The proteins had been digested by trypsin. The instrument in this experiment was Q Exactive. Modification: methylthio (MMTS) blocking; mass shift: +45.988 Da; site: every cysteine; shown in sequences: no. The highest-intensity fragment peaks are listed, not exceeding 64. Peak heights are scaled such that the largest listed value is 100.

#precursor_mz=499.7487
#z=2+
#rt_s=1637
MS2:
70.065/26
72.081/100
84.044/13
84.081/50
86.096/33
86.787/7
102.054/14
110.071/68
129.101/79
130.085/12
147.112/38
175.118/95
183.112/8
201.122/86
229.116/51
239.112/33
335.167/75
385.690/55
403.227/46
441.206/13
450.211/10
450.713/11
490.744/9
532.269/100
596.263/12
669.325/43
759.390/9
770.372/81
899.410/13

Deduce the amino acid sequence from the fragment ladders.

The neutral mass calculated from the precursor m/z 499.7487 and charge 2+ is 997.483 Da.

y series, C-terminal end first, starting from the mass of water plus a proton (19.018):
y1 175.118: +156.100 = R
y3 403.227: +228.109 = tentatively D + L/I, or E + V, or M + P, order unknown
y4 532.269: +129.042 = E
y5 669.325: +137.056 = H
y6 770.372: +101.047 = T
y7 899.410: +129.038 = E
Last y ion to MH+: 99.08 = V

b ladder from the N-terminus, baseline proton = 1.007:
b2 229.116: +228.109 = tentatively D + L/I, or E + V, or M + P, order unknown
b? 596.263: +367.147 = a gap, left open
What is left from the last b ion to MH+ less water: 384.22 = a gap, left open

Sequence with mass gaps: VETHE[228.109]R.

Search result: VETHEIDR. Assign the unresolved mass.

228.109 = ID (calculated 228.111)
Calculated mass 997.483 Da; observed 997.483 Da.

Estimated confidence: 0.99
Peak labels:
mz,ion
72.081,imm V
84.044,imm E-H2O
86.096,imm L/I
102.054,imm E
110.071,imm H
175.118,y1
201.122,a2
229.116,b2
239.112,internal TH
335.167,y5++
385.690,y6++
403.227,y3
441.206,y7-H2O++
450.211,y7++
450.713,y7++ M+1
490.744,parent-H2O++
532.269,y4
596.263,b5
669.325,y5
770.372,y6
899.410,y7